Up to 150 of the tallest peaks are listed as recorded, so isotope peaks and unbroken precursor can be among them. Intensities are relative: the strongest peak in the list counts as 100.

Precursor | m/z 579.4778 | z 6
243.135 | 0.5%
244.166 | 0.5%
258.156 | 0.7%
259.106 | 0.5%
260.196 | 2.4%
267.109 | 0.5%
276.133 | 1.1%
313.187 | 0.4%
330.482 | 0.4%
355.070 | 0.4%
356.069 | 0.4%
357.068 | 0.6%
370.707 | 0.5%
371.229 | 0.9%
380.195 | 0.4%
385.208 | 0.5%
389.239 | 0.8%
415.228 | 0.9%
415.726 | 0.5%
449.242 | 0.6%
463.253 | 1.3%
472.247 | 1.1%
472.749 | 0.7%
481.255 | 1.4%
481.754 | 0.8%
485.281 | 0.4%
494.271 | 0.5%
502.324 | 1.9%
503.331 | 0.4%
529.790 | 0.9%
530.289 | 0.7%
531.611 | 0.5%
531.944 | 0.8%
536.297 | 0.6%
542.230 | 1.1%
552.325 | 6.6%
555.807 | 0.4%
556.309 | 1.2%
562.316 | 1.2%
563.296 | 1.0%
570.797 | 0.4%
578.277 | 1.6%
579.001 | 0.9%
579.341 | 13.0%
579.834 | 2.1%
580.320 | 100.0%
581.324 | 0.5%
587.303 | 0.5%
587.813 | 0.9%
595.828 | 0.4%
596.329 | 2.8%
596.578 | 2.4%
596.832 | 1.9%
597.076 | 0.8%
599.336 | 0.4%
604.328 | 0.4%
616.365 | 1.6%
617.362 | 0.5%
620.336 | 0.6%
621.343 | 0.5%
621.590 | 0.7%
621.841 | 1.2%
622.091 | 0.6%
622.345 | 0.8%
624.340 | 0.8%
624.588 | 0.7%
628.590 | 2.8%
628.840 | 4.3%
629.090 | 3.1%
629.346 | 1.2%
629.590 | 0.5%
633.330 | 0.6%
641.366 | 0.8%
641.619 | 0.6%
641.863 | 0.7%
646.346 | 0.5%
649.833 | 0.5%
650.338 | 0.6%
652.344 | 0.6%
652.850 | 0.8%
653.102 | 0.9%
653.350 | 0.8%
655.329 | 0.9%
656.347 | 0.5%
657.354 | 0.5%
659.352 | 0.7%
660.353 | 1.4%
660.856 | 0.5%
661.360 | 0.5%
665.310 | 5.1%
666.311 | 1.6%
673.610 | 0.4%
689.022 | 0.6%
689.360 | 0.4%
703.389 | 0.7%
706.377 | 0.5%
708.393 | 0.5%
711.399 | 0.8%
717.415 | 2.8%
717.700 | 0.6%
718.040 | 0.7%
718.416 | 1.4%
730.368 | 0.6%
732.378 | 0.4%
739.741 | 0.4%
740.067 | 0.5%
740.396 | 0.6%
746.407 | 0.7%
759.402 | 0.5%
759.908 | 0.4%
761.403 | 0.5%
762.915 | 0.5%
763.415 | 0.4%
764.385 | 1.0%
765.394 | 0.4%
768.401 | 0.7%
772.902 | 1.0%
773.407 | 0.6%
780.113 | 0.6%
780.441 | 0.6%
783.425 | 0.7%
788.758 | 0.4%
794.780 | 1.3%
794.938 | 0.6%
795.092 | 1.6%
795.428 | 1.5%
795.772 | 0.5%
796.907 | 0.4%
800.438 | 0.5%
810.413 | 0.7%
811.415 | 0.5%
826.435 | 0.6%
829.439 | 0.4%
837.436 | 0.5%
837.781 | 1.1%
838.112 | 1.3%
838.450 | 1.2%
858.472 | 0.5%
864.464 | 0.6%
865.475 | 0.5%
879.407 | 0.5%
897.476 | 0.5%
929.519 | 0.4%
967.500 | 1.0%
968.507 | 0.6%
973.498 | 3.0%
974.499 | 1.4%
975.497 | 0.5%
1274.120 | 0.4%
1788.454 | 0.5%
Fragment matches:
mz,ion
259.11,b2-NH3+
260.20,y2+
276.13,b2+
313.19,IQA internal
371.23,y3-H2O+
380.20,EHI internal
389.24,y3+
472.25,y8-H2O++
472.75,y8-H2O++ iso1
481.26,y8++
481.75,y8++ iso1
502.32,y4+
503.33,y4+ iso1
542.23,b4+
587.81,b10-H2O++
599.34,y5-NH3+
616.37,y5+
652.34,y17+++
655.33,b5+
717.42,y6+
718.42,y6+ iso1
759.40,b13++
759.91,b13++ iso1
768.40,b6+
794.78,b21+++
794.94,b14++
837.78,b22+++
838.11,b22+++ iso1
838.45,b22+++ iso2
967.50,b8+
968.51,b8+ iso1
Putative peptide: FQEHIIQAPKPVEAIKRPSPDEPM[Oxidation]TNLELK
Confidence: 99%
Mods: oxidation on M24; Monoisotopic mass: 3470.8232 Da; Cleavages seen: 14 of 29; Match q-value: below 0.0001; Organism: Homo sapiens; Measured neutral mass: 3470.823 Da; Order not shown by the fragments: F1-Q2, E3-H4, Q7-A8, P9-E13, I15-D21, P23-M24, L29-K30

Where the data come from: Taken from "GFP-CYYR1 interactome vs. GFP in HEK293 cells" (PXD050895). In terms of species, the sample is from Homo sapiens. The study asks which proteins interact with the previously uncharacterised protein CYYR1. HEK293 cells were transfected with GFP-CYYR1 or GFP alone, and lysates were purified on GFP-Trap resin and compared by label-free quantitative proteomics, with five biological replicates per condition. Sample details: strain: HEK293; material: cell lysate; extract: GFP-Trap affinity pull-down. The protease here was trypsin. How were the spectra acquired? On Q Exactive HF-X, using HCD.